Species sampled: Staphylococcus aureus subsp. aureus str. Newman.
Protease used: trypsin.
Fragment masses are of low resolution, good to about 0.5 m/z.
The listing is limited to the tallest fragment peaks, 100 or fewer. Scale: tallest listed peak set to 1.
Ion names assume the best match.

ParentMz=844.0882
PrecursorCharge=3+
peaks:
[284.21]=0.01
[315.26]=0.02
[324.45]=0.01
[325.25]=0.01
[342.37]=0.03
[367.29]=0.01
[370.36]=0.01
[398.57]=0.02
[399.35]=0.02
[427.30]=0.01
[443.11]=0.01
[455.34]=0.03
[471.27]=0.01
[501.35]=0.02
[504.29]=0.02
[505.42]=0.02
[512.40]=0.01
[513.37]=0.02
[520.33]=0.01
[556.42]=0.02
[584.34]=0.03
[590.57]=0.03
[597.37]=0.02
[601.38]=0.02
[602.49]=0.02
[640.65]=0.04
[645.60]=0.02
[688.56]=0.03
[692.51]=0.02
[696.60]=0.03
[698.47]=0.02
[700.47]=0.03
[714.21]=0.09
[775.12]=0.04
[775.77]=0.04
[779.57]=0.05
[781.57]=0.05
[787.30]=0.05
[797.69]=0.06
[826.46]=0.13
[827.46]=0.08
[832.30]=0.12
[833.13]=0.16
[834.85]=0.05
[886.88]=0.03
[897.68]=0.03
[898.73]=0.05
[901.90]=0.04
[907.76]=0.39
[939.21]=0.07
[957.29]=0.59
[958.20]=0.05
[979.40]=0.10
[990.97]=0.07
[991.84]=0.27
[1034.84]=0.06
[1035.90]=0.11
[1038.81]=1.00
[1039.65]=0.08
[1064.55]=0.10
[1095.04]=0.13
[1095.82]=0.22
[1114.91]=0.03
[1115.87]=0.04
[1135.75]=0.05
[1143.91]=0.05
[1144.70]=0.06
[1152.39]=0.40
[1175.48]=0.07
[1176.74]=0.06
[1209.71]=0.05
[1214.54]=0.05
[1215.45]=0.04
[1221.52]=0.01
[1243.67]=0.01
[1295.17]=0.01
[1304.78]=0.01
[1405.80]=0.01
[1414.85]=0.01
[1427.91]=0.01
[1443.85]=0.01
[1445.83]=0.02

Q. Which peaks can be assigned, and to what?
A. 979.40: y(8), 640.65: y(10) 2+, 714.21: y(11) 2+, 907.76: y(14) 2+, 957.29: y(15) 2+, 1038.81: y(16) 2+, 1095.04: y(17) 2+, 1152.39: y(18) 2+, 584.34: y(5)-NH3, 698.47: y(6)-NH3

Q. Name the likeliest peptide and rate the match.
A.
* LNNLYVEEEFYHTYNELIVK: 0.99

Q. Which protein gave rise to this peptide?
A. Uncharacterized protein (NWMN_0905, A0A0H3KC02), residues 70 to 89.

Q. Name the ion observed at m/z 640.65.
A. The peak at m/z 640.65 belongs to y(10) 2+, i.e. the last 10 residues (YHTYNELIVK), charge 2+.

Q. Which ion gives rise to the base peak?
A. m/z: 1038.81 | Ion: y(16) 2+ | Description: the last 16 residues (YVEEEFYHTYNELIVK), charge 2+

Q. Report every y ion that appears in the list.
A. y8, y10, y11, y14, y15, y16, y17 and y18.